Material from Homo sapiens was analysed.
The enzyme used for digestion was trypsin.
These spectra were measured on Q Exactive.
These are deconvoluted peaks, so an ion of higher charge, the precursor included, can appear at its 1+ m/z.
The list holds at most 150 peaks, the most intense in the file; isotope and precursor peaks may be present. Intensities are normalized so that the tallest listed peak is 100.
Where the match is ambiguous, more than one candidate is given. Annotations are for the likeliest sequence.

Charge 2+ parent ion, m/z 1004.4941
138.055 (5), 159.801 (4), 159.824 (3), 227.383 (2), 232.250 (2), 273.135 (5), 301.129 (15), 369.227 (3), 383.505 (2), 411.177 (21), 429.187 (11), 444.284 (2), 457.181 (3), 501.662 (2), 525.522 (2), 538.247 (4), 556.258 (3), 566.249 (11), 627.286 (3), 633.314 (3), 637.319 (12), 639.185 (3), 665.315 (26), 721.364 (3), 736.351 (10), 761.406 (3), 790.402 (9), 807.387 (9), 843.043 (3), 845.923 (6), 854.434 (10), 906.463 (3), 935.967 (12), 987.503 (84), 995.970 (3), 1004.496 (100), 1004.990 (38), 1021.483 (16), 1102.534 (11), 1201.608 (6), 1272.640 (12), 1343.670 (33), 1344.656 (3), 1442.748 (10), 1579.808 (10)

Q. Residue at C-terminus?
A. Arginine (R)

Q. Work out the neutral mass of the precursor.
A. It is 2006.974 Da, since (m/z − 1.00728) × 2 gives that value.

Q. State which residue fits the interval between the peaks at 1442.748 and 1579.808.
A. The gap is 137.060, which matches histidine (H), residue mass 137.059.

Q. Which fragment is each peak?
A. 633.314 = y5 | 761.406 = y6 +K | 987.503 = y8 +PE | 1102.534 = y9 +D | 1201.608 = y10 +V | 1272.640 = y11 +A | 1343.670 = y12 +A | 1442.748 = y13 +V | 1579.808 = y14 +H | 790.402 = y14++ | 854.434 = y15++ +Q | 935.967 = y16++ +Y | 301.129 = b2 +HY | 429.187 = b3 +Q | 566.249 = b4 +H | 665.315 = b5 +V | 736.351 = b6 +A | 807.387 = b7 +A | 906.463 = b8 +V | 1021.483 = b9 +D | 845.923 = y15-NH3++ | 411.177 = b3-H2O | 273.135 = a2 | 637.319 = a5 | 995.970 = precursor-NH3++ | 1004.496 = precursor++ | 1004.990 = precursor++ isotope

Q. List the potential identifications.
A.
1. HYQHVAAVDPEKAQQMR [confident]

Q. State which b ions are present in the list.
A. b2, b3, b4, b5, b6, b7, b8 and b9.